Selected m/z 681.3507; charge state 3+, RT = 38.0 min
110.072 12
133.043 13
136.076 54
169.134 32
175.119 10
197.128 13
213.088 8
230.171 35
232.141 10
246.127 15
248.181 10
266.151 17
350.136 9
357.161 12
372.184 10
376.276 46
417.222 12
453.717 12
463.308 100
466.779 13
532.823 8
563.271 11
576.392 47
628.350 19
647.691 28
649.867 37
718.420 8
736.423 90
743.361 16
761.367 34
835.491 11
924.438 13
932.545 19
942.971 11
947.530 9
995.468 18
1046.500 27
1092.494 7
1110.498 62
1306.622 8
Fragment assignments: y1 376.276, y2 463.308, y3 576.392, y4 736.423, y5 835.491, y6 932.545, y6^2 466.779, b3 563.271, b5 761.367, b6 924.438, b7 995.468, b8 1110.498, b10 1306.622, y4-H2O 718.420, b5-H2O 743.361, b8-CH4SO 1046.500, b8-H2O 1092.494, internal PV-CO 169.134, internal PV 197.128, internal DP 213.088, internal YAD 350.136, internal PVC[Carbamidomethyl] 357.161, immonium C(cam) 133.043, immonium Y 136.076, cleaved tag 230.171
Sequences that fit:
#1 [TMT6plex]-EM[Oxidation]GPTYADPVC[Carbamidomethyl]LSK[TMT6plex] [high, 99%]
Mods: a TMT 6/10/11-plex tag on the N-terminus, oxidation on M2, carbamidomethylation on C11 and a TMT 6/10/11-plex tag on K14
Calculated mass: 2041.0266 Da
Error: +1.8 ppm
Explained intensity: 76%
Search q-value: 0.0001
Protein: Ceruloplasmin (Cp, P13635)
Measured neutral mass: 2041.030 Da

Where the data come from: Sample organism: Rattus norvegicus. Sample conditions: material: adenohypophysis; multiplexed conditions: negative control and GnRH (gonadorelin) treated. Enzymatic digestion was performed using trypsin. Fragmentation: HCD; instrument: Q Exactive HF.